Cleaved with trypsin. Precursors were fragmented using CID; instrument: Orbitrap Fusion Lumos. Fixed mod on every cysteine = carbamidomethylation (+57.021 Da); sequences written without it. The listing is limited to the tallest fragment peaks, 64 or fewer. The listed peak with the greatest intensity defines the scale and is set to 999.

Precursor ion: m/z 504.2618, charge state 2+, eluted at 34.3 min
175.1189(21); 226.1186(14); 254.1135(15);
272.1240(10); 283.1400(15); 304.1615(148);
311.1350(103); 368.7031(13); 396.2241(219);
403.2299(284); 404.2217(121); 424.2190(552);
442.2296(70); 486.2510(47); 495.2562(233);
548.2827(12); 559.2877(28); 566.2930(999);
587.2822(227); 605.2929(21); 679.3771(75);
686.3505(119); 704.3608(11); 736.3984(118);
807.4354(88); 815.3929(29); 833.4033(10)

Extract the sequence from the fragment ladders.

The precursor has m/z 504.2618 and charge 2+, which gives a neutral mass of 1006.509 Da.

The y ions, taken from the C-terminus, build up from water plus a proton (19.018):
y1 175.1189: +156.1011 = R
y2 304.1615: +129.0426 = E
y3 403.2299: +99.0684 = V
y4 566.2930: +163.0631 = Y
y5 679.3771: +113.0841 = L/I
y6 736.3984: +57.0213 = G
y7 807.4354: +71.0370 = A
Step from the last y ion to MH+: 200.08 = a gap that may be A + E (this step gives no order)

Here is the b series, read from the N-terminus and starting from a proton (1.007):
b 272.1240: +271.1167 = a gap that may be D + R (this step gives no order)
b 442.2296: +170.1056 = a gap that may be A + V, or G + L/I (this step gives no order)
b 605.2929: +163.0633 = Y
b 704.3608: +99.0679 = V
b 833.4033: +129.0425 = E
What is left from the last b ion to MH+ less water: 156.10 = R

Partial sequence: <200.08>AGLYVER. Read L as L or I.

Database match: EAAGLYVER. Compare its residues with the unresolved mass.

EA accounts for the 200.08 gap (calc. 200.080).
The peptide's calculated mass is 1006.508 Da.

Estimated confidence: 0.99
Assigned peaks:
566.2930 y4
424.2190 b5-18
403.2299 y3
495.2562 precursor-18(2+)
587.2822 b6-18
304.1615 y2
404.2217 y7(2+)
686.3505 b7-18
736.3984 y6
311.1350 b4-18
807.4354 y7
679.3771 y5
442.2296 b5
815.3929 b8-18
605.2929 b6
175.1189 y1
254.1135 b3-18
368.7031 y6(2+)
548.2827 y4-18
704.3608 b7
833.4033 b8
272.1240 b3